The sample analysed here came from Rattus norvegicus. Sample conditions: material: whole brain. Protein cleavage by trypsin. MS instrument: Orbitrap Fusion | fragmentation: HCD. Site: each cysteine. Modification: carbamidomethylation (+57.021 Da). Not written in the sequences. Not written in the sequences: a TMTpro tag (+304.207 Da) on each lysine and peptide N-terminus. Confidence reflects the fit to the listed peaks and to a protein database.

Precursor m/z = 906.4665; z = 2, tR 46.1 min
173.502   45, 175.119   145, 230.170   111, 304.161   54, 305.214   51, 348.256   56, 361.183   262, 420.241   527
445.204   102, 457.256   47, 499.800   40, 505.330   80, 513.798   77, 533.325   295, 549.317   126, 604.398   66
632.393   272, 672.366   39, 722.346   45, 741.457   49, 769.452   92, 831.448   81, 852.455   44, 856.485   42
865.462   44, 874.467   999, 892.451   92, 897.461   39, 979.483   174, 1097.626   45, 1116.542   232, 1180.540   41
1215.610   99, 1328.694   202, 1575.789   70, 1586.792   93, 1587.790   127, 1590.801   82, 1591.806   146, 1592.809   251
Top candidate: DIVHSGLAYTM[Oxidation]ER
How sure: 99%
Modified residues: oxidation on M11 | Precursor mass error: -1.3 ppm | Backbone bonds with an ion: 10 of 12 | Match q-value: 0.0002 | Residues the ladder does not order: Y9-M11
Peak labels:
y(1): 175.119
y(2): 304.161
y(10): 1180.540
b(1): 420.241
b(2): 533.325
b(3): 632.393
b(4): 769.452
b(5): 856.485
b(6)²⁺: 457.256
b(7)²⁺: 513.798
b(8): 1097.626
b(8)²⁺: 549.317
y(6)-CH4SO: 722.346
y(8)-CH4SO: 892.451
y(9)-CH4SO: 979.483
y(10)-CH4SO: 1116.542
y(11)-CH4SO: 1215.610
y(12)-CH4SO: 1328.694
b(10)-H2O²⁺: 672.366
a(2): 505.330
a(3): 604.398
a(4): 741.457
p-CH4SO²⁺: 874.467
p-H2O²⁺: 897.461
whole tag: 305.214